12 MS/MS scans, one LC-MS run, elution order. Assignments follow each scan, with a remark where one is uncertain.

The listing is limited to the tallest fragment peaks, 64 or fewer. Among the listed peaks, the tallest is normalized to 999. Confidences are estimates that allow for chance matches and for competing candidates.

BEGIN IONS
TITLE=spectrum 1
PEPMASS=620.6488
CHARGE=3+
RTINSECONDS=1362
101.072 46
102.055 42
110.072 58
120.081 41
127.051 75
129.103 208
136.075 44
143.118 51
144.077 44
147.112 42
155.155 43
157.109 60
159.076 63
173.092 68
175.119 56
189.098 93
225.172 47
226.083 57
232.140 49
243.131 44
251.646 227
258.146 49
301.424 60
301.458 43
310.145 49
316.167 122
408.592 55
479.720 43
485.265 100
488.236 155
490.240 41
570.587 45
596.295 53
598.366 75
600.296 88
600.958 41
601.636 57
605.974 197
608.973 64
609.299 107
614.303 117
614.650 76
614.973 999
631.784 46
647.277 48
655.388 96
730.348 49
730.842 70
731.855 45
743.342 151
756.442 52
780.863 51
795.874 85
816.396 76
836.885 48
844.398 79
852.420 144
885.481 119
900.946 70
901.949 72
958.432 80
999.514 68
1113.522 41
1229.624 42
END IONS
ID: no reliable match

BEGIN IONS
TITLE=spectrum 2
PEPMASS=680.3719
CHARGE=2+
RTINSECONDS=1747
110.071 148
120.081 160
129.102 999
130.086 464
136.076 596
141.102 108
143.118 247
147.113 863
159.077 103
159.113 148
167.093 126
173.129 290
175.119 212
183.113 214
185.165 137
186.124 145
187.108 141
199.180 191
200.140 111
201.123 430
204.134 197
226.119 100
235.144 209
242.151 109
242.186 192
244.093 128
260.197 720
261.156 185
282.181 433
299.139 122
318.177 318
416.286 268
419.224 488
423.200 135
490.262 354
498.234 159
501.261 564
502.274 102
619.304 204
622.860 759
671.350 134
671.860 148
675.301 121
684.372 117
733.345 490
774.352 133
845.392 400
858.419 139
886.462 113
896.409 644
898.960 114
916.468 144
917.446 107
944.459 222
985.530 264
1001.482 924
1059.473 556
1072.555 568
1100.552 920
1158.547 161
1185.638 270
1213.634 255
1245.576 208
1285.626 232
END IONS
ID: no peptide assigned

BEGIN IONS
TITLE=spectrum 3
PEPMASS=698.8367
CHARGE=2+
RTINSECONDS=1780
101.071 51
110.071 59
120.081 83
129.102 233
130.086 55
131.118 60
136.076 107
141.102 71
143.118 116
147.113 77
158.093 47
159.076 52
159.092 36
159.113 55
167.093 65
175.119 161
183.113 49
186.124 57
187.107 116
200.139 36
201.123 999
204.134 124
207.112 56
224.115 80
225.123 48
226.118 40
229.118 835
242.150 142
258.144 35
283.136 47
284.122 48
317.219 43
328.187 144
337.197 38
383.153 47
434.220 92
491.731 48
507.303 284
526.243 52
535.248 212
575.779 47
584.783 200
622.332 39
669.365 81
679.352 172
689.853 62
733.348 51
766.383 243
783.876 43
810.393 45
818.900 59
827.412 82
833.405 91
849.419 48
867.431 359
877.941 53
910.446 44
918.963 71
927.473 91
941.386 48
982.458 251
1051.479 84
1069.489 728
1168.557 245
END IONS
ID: DIVSDTSGDFRK[+57.0215] 55%
Fragment matches: 204.13 y1, 507.30 y3, 622.33 y4, 679.35 y5, 766.38 y6, 867.43 y7, 434.22 y7++, 982.46 y8, 491.73 y8++, 1069.49 y9, 535.25 y9++, 1168.56 y10, 584.78 y10++, 229.12 b2, 328.19 b3, 186.12 y1-H2O, 187.11 y1-NH3, 849.42 y7-H2O, 1051.48 y9-H2O, 526.24 y9-H2O++, 575.78 y10-H2O++, 201.12 a2, 120.08 F immonium

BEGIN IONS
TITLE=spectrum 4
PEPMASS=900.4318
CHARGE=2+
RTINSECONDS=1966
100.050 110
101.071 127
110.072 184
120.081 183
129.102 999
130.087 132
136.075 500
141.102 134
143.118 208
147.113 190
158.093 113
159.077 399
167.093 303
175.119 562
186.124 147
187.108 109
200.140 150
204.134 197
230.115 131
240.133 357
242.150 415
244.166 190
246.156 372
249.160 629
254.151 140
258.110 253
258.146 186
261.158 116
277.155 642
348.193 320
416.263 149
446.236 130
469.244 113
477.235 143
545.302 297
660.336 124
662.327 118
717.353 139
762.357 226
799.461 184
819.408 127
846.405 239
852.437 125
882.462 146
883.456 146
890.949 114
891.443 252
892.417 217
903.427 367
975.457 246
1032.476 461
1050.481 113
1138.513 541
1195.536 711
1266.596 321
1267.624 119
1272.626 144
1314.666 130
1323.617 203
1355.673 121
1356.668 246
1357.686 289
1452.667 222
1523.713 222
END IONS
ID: YLAEKYEWD[+57.0215]VAEAR 65%; else YLAEKYE[+57.0215]WDVAEAR 5%
The peaks do not settle the modification site.
Fragment matches for the leading candidate: 175.12 y1, 246.16 y2, 446.24 y4, 545.30 y5, 717.35 y6, 903.43 y7, 1032.48 y8, 1195.54 y9, 662.33 y10++, 1452.67 y11, 1523.71 y12, 762.36 y12++, 277.16 b2, 348.19 b3, 477.24 b4, 158.09 y1-NH3, 249.16 a2, 240.13 internal-EK-H2O, 258.15 internal-EK, 136.08 Y immonium

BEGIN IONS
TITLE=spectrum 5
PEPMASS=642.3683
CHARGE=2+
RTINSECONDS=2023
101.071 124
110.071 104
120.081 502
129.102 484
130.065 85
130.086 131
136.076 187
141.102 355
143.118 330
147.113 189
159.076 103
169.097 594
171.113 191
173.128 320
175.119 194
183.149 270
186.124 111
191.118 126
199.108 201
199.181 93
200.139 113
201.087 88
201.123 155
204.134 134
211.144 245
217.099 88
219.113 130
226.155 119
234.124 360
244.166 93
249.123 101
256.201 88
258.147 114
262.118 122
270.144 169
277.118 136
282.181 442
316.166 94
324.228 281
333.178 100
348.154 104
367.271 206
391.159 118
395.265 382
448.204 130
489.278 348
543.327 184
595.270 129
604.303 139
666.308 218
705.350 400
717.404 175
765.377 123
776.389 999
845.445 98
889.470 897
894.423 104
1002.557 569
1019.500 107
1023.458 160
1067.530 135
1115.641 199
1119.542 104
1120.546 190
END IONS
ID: APILIATD[+57.0215]VASR 30%
Fragment matches: 175.12 y1, 604.30 y5, 705.35 y6, 776.39 y7, 889.47 y8, 1002.56 y9, 1115.64 y10, 169.10 b2, 282.18 b3, 395.27 b4, 141.10 a2, 367.27 a4, 258.15 internal-VAS, 324.23 internal-PIL

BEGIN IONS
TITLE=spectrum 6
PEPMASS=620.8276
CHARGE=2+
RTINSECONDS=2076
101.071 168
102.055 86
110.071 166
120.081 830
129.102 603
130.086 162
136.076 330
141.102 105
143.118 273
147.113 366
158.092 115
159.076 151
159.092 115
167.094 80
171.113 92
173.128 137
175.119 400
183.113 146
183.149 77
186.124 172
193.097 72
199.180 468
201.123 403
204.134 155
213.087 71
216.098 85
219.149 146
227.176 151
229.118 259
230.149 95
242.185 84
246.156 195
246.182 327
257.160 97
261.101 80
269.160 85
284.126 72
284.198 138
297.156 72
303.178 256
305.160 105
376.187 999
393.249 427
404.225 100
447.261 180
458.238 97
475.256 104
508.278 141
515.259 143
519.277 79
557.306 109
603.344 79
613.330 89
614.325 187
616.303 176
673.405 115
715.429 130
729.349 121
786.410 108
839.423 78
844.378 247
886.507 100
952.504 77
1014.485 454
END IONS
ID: LIGIDDVPD[+57.0215]AR 60%; else LIGIDD[+57.0215]VPDAR 10%
The peaks do not settle the modification site.
Fragment matches for the leading candidate: 175.12 y1, 246.16 y2, 515.26 y4, 614.33 y5, 729.35 y6, 844.38 y7, 1014.49 y9, 227.18 b2, 284.20 b3, 158.09 y1-NH3, 199.18 a2

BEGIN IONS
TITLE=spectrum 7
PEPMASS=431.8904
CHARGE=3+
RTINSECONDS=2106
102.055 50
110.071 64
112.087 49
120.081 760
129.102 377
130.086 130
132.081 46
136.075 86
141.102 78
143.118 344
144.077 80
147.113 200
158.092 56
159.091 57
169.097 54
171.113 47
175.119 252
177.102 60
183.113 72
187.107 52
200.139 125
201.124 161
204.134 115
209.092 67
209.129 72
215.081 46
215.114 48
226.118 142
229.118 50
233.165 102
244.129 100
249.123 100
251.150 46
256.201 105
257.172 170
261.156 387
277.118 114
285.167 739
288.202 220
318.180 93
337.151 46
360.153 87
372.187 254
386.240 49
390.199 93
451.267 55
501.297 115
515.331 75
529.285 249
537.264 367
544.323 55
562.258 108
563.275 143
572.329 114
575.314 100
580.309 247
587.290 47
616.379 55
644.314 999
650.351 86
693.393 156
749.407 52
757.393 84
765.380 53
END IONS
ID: [+57.0215]-RAPFDLFENK 70%
Fragment matches: 147.11 y1, 261.16 y2, 390.20 y3, 537.26 y4, 650.35 y5, 765.38 y6, 285.17 b2, 529.29 b4, 644.31 b5, 757.39 b6, 129.10 y1-H2O, 130.09 y1-NH3, 244.13 y2-NH3, 372.19 y3-H2O, 257.17 a2, 501.30 a4, 141.10 internal-AP-CO, 169.10 internal-AP, 201.12 internal-DL-CO, 229.12 internal-DL, 249.12 internal-FE-CO, 277.12 internal-FE, 360.15 internal-PFD, 102.06 E immonium, 112.09 R-NH3 immonium, 120.08 F immonium

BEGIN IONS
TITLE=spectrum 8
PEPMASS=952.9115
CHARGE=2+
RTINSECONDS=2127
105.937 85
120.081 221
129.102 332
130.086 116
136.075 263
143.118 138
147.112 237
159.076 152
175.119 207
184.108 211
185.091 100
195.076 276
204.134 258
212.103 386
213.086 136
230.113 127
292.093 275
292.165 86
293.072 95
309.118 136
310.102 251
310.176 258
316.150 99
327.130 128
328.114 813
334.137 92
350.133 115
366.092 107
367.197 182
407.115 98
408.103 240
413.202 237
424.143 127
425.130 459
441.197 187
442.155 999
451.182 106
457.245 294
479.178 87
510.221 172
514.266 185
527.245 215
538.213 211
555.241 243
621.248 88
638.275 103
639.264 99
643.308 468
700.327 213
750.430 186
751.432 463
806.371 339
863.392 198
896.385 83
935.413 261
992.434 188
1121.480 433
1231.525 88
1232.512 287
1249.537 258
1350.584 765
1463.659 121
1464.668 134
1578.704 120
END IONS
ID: NPDDITQE[+57.0215]EYGEFYK 30%; else NPDDITQEE[+57.0215]YGEFYK 25%; else NPDDITQEEYGE[+57.0215]FYK 15%
The peaks do not settle the modification site.
Fragment matches for the leading candidate: 147.11 y1, 310.18 y2, 457.25 y3, 643.31 y5, 806.37 y6, 935.41 y7, 1121.48 y8, 1249.54 y9, 1350.58 y10, 1463.66 y11, 1578.70 y12, 212.10 b2, 327.13 b3, 442.16 b4, 555.24 b5, 129.10 y1-H2O, 130.09 y1-NH3, 292.17 y2-H2O, 1231.53 y9-H2O, 1232.51 y9-NH3, 195.08 b2-NH3, 309.12 b3-H2O, 310.10 b3-NH3, 424.14 b4-H2O, 425.13 b4-NH3, 538.21 b5-NH3, 638.28 b6-H2O, 639.26 b6-NH3, 184.11 a2, 527.25 a5, 185.09 internal-PD-CO, 213.09 internal-PD, 230.11 internal-TQ, 328.11 internal-PDD, 334.14 internal-GEF, 350.13 internal-EYG, 441.20 internal-PDDI, 479.18 internal-E[+57.0215]EY, 120.08 F immonium, 136.08 Y immonium, 1464.67 y11 M+1

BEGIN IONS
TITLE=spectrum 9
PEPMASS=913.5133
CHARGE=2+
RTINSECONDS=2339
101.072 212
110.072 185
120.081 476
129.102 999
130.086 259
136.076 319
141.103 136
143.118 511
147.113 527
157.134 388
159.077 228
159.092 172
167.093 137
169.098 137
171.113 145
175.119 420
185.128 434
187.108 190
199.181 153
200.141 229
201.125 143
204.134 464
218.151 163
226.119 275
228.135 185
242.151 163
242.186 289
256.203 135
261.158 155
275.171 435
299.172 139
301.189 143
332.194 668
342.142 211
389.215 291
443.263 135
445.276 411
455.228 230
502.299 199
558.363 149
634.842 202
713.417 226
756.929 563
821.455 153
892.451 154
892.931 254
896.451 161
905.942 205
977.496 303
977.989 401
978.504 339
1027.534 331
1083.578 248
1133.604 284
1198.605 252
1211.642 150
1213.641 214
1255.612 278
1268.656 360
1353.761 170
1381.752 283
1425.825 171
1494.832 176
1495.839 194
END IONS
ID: ALESPE[+57.0215]RPFLAILGGAK 50%
Fragment matches: 147.11 y1, 218.15 y2, 275.17 y3, 332.19 y4, 445.28 y5, 558.36 y6, 1425.83 y13, 713.42 y13++, 756.93 y14++, 821.46 y15++, 185.13 b2, 1268.66 b11, 634.84 b11++, 1381.75 b12, 1494.83 b13, 129.10 y1-H2O, 130.09 y1-NH3, 200.14 y2-H2O, 201.13 y2-NH3, 1495.84 y14-NH3, 157.13 a2, 1353.76 a12, 228.14 internal-LGG, 299.17 internal-LGGA, 120.08 F immonium

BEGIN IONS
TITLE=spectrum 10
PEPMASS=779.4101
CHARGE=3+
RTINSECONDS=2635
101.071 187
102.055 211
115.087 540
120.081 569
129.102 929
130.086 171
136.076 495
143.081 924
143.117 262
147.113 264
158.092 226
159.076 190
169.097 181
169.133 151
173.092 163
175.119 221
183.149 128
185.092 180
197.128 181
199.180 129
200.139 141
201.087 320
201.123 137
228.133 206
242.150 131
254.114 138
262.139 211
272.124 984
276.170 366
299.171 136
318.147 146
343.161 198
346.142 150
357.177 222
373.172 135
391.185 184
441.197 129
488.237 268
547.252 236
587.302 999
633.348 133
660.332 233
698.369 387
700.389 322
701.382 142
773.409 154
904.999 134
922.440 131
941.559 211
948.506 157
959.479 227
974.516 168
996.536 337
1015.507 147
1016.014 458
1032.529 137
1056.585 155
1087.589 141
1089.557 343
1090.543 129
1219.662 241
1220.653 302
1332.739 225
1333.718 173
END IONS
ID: AAEAPSSFQLLYDLKLPVEDK at M+2 70%; else AAEAPSSFQ[+0.9840]LLYDLKLPVEDK at M+1 30%
The 1 Da shift has two readings: isotope or deamidation.
Fragment matches for the leading candidate: 147.11 y1, 262.14 y2, 391.19 y3, 587.30 y5, 700.39 y6, 941.56 y8, 1056.59 y9, 1219.66 y10, 1332.74 y11, 996.54 y17++, 143.08 b2, 272.12 b3, 343.16 b4, 129.10 y1-H2O, 130.09 y1-NH3, 373.17 y3-H2O, 254.11 b3-H2O, 115.09 a2, 169.10 internal-AP, 169.13 internal-PV-CO, 173.09 internal-AE-CO, 185.09 internal-PS, 197.13 internal-PV, 201.09 internal-AE, 242.15 internal-QL, 441.20 internal-PVED, 547.25 internal-PSSFQ, 660.33 internal-PSSFQL, 101.07 Q immonium, 102.06 E immonium, 120.08 F immonium, 136.08 Y immonium

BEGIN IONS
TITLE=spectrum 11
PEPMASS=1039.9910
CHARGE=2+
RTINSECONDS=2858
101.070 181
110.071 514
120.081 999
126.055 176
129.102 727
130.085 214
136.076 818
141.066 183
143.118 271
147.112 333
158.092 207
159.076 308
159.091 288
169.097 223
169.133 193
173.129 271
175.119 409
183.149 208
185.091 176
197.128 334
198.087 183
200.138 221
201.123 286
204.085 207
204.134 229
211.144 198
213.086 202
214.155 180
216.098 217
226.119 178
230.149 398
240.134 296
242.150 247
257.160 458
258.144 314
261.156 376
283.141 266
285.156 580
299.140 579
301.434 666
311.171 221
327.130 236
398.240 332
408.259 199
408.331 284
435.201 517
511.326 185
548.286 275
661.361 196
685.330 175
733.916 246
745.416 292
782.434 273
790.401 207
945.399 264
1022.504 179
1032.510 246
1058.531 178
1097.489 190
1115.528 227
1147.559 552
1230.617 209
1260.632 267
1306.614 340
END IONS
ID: YYGGTEFIDELELLC[+57.0215]QK at M+1 99%
Calculated monoisotopic mass: 2076.9714 Da | Order not shown by the fragments: G3-F7, E10-L11, C15-Q16
Fragment matches: 147.11 y1, 435.20 y3, 548.29 y4, 661.36 y5, 790.40 y6, 1032.51 y8, 1147.56 y9, 1260.63 y10, 327.13 b2, 129.10 y1-H2O, 130.09 y1-NH3, 257.16 y2-H2O, 258.14 y2-NH3, 299.14 a2, 198.09 internal-GGT-H2O, 216.10 internal-GGT, 101.07 Q immonium, 120.08 F immonium, 136.08 Y immonium

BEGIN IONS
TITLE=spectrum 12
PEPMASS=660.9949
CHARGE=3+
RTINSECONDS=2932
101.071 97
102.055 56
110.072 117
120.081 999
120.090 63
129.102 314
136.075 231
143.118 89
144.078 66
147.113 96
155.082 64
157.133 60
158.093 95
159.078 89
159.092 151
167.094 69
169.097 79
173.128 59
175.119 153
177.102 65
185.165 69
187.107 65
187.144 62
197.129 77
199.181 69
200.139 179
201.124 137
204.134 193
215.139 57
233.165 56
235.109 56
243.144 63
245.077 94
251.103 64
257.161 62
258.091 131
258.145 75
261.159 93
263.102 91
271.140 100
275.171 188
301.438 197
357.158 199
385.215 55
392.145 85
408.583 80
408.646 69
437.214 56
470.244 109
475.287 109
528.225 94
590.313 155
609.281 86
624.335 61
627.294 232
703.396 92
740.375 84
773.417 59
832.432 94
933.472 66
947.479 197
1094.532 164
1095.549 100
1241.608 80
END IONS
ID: unidentified

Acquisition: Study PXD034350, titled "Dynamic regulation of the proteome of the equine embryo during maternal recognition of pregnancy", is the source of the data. The biological source of the sample is Equus caballus. The sample: material: embryo (conceptus). Digestion was done with trypsin. Acquisition details: instrument Q Exactive HF, fragmentation HCD.